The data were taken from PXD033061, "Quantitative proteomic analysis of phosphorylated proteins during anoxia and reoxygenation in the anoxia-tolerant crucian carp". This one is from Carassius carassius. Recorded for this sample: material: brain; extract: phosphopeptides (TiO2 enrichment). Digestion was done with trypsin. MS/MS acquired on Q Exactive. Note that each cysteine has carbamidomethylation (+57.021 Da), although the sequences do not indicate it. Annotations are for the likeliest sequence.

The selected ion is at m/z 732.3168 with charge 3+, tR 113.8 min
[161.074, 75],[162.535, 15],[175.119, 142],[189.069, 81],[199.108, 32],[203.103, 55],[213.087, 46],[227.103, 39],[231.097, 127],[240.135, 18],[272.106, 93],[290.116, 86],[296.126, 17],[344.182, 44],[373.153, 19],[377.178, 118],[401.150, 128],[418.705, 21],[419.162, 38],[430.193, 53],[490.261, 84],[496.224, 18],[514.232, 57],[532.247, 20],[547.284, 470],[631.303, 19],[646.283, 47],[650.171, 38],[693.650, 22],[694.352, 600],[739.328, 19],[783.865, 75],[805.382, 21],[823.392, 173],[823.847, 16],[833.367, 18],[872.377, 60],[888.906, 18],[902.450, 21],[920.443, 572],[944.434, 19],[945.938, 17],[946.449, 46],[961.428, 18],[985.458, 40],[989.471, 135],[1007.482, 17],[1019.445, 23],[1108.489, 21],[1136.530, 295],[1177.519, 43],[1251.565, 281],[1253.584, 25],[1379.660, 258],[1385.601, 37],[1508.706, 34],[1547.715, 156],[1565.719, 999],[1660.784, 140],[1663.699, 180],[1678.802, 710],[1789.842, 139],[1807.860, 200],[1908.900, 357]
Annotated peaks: [(161.074, "a2"), (175.119, "y1"), (189.069, "b2"), (199.108, "int(PE-CO)"), (203.103, "int(TE-CO)"), (213.087, "int(TE-H2O)"), (227.103, "int(PE)"), (231.097, "int(TE)"), (272.106, "b3-H2O"), (290.116, "b3"), (344.182, "int(TEL)"), (377.178, "y3"), (401.150, "b4-H2O"), (419.162, "b4"), (430.193, "int(GEKD)"), (490.261, "y4"), (514.232, "b5-H2O"), (532.247, "b5"), (547.284, "y5"), (694.352, "y6"), (739.328, "y12 2+"), (805.382, "y7-H2O"), (823.392, "y7"), (823.847, "y14-NH3 2+"), (920.443, "y8"), (961.428, "b9"), (989.471, "y9-H3PO4"), (1108.489, "b10"), (1136.530, "y10-H3PO4"), (1177.519, "b11-H3PO4"), (1251.565, "y11-H3PO4"), (1379.660, "y12-H3PO4"), (1508.706, "y13-H3PO4"), (1565.719, "y14-H3PO4"), (1663.699, "y14"), (1678.802, "y15-H3PO4"), (1807.860, "y16-H3PO4"), (1908.900, "y17-H3PO4")]
Rank 1: GMTELGEKDFS[Phospho]PEFGLSDR (99%)
Mods: phosphorylation on S11
Precursor error: -0.2 ppm
Share of listed intensity explained: 86%
Bond coverage: 14 of 18
Neutral mass: 2193.929 Da
Residues whose order the peaks leave open: G1-M2, G6-E7, K8-D9, S17-D18